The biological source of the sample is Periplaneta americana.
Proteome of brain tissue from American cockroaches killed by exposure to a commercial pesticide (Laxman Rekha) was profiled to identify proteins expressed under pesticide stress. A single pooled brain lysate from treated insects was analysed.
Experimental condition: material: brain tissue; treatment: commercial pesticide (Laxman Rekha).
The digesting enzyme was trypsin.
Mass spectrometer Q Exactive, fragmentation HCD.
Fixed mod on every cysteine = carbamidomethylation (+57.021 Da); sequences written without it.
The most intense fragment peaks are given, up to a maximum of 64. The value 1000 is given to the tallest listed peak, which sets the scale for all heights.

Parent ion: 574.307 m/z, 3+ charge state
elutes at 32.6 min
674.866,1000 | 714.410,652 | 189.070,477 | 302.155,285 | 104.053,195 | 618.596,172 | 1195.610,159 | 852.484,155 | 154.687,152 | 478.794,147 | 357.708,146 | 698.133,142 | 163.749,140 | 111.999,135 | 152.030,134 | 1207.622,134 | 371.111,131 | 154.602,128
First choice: MGLAPSALEHPETVLR - 90%
PTMs: none | Monoisotopic mass: 1719.8978 Da | Explained intensity: 61% | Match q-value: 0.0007 | Order not shown by the fragments: M1-G2, P5-H10, P11-R16
Annotated peaks:
- 714.410: y6+
- 357.708: y6++
- 674.866: y12++
- 189.070: b2+
- 302.155: b3+
- 104.053: immonium M